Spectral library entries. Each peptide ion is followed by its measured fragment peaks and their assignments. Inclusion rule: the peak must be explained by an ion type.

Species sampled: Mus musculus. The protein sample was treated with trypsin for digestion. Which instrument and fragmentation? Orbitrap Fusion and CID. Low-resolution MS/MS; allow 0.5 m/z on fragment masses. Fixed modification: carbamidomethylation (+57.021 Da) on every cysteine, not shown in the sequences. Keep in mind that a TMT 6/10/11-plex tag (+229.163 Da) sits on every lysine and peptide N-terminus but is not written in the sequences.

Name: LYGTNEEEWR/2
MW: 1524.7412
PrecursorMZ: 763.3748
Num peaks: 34
315.34 9 a1
343.31 24 b1 or y2-H2O
361.23 64 y2
472.36 3 y3-H2O
478.48 4 a2
490.36 15 y3
563.42 8 b3
602.42 3 y4-NH3
619.39 21 y4
636.52 3 a4
646.62 3 b4-H2O
664.41 11 b4
730.42 3 y5-H2O
731.45 12 y5-NH3
732.46 4 y5-NH3 isotope
748.64 8 y5
749.49 3 y5 isotope
754.63 63 prec-H2O^2+
778.33 10 b5
862.38 4 y6
879.62 9 a6
907.60 21 b6
963.54 7 y7
1020.61 27 y8
1021.50 3 y8 isotope
1036.75 27 b7
1037.78 2 b7 isotope
1147.71 4 b8-H2O
1148.85 3 b8-H2O isotope
1165.70 100 b8
1166.63 13 b8 isotope
1183.67 40 y9
1184.70 4 y9 isotope
1351.90 13 b9
Confidence: almost certain

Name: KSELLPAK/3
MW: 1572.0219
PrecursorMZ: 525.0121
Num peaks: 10
272.81 16 y3^2+
376.40 13 y1
402.36 22 b3^2+
447.46 5 y2
458.78 45 b4^2+
515.48 100 b5^2+
519.18 10 prec-H2O^3+
544.48 51 y3
564.16 13 b6^2+
770.58 3 y5
Confidence: almost certain

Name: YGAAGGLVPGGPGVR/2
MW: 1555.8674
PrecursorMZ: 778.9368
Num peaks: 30
365.45 7 a1
393.31 23 b1
428.32 8 y4
450.33 14 b2
468.36 4 y5-NH3
493.43 8 a3
521.47 17 b3
564.39 9 a4
592.41 25 b4
622.38 11 y7-NH3
639.42 73 y7
649.48 12 b5
706.54 15 b6
738.55 15 y8
739.72 7 y8 isotope
770.06 52 prec-H2O^2+
819.57 38 b7
820.43 4 b7 isotope
908.78 13 y10
918.65 100 b8
919.51 6 b8 isotope
965.65 36 y11
1036.71 27 y12
1037.81 2 y12 isotope
1072.79 5 b10
1107.76 13 y13
1129.82 9 b11
1164.79 47 y14
1165.70 3 y14 isotope
1382.96 9 b14
Confidence: almost certain

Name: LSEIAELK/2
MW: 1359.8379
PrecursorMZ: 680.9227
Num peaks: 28
315.43 11 a1
343.31 26 b1
376.34 42 y1
377.25 5 y1 isotope
430.40 21 b2
489.42 69 y2
490.31 2 y2 isotope
531.41 12 a3
541.40 5 b3-H2O
559.40 72 b3
600.47 2 y3-H2O
618.54 31 y3
644.57 11 a4
672.19 100 prec-H2O^2+
689.50 57 y4
690.50 4 y4 isotope
743.53 32 b5
802.60 53 y5
803.65 4 y5 isotope
844.58 7 a6
872.56 76 b6
913.63 4 y6-H2O
931.74 18 y6
985.62 31 b7
986.76 2 b7 isotope
1000.67 3 y7-H2O
1018.71 81 y7
1019.68 10 y7 isotope
Confidence: almost certain